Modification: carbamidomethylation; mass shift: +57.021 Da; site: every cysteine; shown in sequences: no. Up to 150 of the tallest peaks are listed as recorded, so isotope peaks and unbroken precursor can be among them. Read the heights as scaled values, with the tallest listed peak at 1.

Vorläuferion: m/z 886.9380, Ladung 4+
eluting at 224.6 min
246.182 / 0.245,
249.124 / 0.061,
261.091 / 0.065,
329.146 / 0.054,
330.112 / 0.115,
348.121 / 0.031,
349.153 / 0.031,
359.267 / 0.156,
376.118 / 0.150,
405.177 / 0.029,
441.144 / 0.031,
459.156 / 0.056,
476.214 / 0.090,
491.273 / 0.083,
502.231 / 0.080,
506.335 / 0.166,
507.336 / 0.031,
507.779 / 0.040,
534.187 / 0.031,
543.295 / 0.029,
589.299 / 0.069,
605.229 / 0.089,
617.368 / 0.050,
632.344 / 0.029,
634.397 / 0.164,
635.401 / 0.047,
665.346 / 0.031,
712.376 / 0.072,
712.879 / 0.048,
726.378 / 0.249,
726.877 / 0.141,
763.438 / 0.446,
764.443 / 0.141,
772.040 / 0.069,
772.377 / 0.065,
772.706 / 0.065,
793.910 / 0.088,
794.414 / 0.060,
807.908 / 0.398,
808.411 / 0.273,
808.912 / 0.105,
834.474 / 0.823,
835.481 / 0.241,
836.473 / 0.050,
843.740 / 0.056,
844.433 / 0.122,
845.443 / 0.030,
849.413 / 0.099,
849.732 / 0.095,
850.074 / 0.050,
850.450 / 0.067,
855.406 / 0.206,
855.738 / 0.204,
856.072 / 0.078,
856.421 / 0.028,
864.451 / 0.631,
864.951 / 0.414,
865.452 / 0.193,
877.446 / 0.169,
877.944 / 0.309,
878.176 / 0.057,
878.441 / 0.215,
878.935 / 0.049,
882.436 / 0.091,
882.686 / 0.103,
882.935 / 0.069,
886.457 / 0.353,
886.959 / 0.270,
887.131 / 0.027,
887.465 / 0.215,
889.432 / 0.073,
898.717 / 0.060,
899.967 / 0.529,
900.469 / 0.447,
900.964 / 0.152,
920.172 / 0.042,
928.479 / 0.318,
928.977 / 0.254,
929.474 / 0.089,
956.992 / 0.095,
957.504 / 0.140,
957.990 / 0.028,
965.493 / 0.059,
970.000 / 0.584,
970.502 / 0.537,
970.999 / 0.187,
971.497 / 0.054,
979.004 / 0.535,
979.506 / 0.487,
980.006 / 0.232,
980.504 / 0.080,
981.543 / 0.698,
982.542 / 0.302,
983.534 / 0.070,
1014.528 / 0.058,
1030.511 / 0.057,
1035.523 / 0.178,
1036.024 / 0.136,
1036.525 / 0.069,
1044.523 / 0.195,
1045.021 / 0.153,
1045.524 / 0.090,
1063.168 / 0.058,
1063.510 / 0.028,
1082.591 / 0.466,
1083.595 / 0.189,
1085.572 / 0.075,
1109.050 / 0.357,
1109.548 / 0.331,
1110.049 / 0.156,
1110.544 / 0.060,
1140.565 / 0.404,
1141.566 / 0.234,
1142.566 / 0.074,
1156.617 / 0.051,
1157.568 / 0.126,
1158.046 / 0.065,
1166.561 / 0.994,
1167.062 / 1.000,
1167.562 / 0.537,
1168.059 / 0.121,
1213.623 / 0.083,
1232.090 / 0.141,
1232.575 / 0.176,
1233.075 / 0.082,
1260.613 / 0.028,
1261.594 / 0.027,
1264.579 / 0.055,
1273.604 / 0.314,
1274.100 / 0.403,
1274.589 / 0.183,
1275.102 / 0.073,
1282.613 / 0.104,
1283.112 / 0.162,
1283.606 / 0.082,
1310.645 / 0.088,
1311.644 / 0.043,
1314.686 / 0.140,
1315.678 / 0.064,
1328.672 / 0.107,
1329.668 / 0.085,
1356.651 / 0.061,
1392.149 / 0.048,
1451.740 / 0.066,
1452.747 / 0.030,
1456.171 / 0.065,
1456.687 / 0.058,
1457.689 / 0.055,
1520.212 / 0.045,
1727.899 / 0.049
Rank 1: VVSRCLELGAASAHYIAGTMEDMTFAEQFIVK (firm, 99%)
Calculated monoisotopic mass: 3543.7200 Da; Precursor mass error: +0.8 ppm; Cleavages seen: 22 of 31; Protein match: 11-beta-hydroxysteroid dehydrogenase 1 (Hsd11b1, P50172); Neutral mass: 3543.723 Da; Stretches of unproven order: V1-E7, L8-G9, S12-A13, V31-K32
What each peak is: b22^2+ iso1 = 1167.062, b22^2+ = 1166.561, y7 = 834.474, y8 = 981.543, b16^2+ = 864.451, b19-18^2+ = 970.000, b19-18^2+ iso1 = 970.502, b22^2+ iso2 = 1167.562, b19^2+ = 979.004, b17^2+ = 899.967, b19^2+ iso1 = 979.506, y9 = 1082.591, b17^2+ iso1 = 900.469, y6 = 763.438, b16^2+ iso1 = 864.951, b24-18^2+ iso1 = 1274.100, b15^2+ = 807.908, b21^2+ = 1109.050, b21^2+ iso1 = 1109.548, b18^2+ = 928.479, b24-18^2+ = 1273.604, y8 iso1 = 982.542, b15^2+ iso1 = 808.411, b18^2+ iso1 = 928.977, b14^2+ = 726.378, y2 = 246.182, y7 iso1 = 835.481, b19^2+ iso2 = 980.006, b24^3+ = 855.406, b24^3+ iso1 = 855.738, b20^2+ = 1044.523, b16^2+ iso2 = 865.452, y9 iso1 = 1083.595, b19-18^2+ iso2 = 970.999, b20-18^2+ = 1035.523, y4 = 506.335, y5 = 634.397, b24^2+ iso1 = 1283.112, b21^2+ iso2 = 1110.049, y3 = 359.267, b20^2+ iso1 = 1045.021, b17^2+ iso2 = 900.964, int. MED = 376.118, y6 iso1 = 764.443, b23^2+ = 1232.090, b14^2+ iso1 = 726.877, b13 = 1314.686, b20-18^2+ iso1 = 1036.024, b22-18^2+ = 1157.568, b7 = 844.433, b22^2+ iso3 = 1168.059, int. DMT-18 = 330.112, y11 = 1328.672, b15^2+ iso2 = 808.912, b24^2+ = 1282.613, precursor-17^4+ = 882.686, precursor-18^4+ = 882.436, b20^2+ iso2 = 1045.524, int. FAEQ = 476.214, b18^2+ iso2 = 929.474, y11-18 = 1310.645, y11 iso1 = 1329.668, y8^2+ = 491.273, y10 = 1213.623, b24^2+ iso2 = 1283.606, b19^2+ iso3 = 980.504, b24^3+ iso2 = 856.072, b10 = 1085.572, b20-18^2+ iso2 = 1036.525, precursor-17^4+ iso1 = 882.935, b14 = 1451.740, b22-17^2+ = 1158.046, b27^2+ = 1456.171, int. ME = 261.091, int. TF = 249.124, b21^2+ iso3 = 1110.544, int. AEQ = 329.146, b19-18^2+ iso3 = 971.497, b11 = 1156.617, y5-17 = 617.368, b16 = 1727.899, y5 iso1 = 635.401, b28^2+ = 1520.212, y11-18 iso1 = 1311.644, b9^2+ = 507.779, int. DMT = 348.121, y4 iso1 = 507.336, b14 iso1 = 1452.747, b7 iso1 = 845.443, int. EQF = 405.177, b10^2+ = 543.295

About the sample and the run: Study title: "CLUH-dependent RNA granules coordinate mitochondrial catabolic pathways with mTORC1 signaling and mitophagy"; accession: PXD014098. The sample was obtained from Mus musculus. Recorded for this sample: material: primary hepatocytes; genotype: liver-specific Cluh knockout. For digestion, trypsin was used. The measurements used Q Exactive as the mass spectrometer and HCD for fragmentation.